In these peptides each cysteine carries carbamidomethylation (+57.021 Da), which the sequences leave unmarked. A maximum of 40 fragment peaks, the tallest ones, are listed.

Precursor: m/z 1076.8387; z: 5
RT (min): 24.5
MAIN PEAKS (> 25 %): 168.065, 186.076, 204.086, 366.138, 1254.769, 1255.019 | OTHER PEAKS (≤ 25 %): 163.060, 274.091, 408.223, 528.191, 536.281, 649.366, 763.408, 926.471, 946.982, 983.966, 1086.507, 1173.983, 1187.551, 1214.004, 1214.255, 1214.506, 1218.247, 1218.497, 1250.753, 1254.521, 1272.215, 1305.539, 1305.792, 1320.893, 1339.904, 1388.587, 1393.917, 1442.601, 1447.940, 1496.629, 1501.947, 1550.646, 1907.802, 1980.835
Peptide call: SCQDINECEHRNHTCNLQQTCYNLQGGFK with an N-glycan of composition HexNAc4Hex5Fuc1 (+1768.640 Da) (unlocalised), 0.90
Peaks accounted for:
mz,ion
168.065,ox HexNAc-2H2O
186.076,ox HexNAc-H2O
204.086,ox HexNAc
366.138,ox HexHexNAc
408.223,y4
528.191,ox Hex2HexNAc
536.281,y5
649.366,y6
763.408,y7
926.471,y8
1086.507,y9
1187.551,y10
1254.521,b20-H2O(2+)
1272.215,Y1(3+)
1320.893,Y1+Fuc(3+)
1339.904,Y2(3+)
1388.587,Y2+Fuc(3+)
1393.917,Y3(3+)
1447.940,Y4(3+)
1501.947,Y5(3+)
1907.802,Y1(2+)
1980.835,Y1+Fuc(2+)

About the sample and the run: Digestion protease: trypsin. Frag. method: HCD.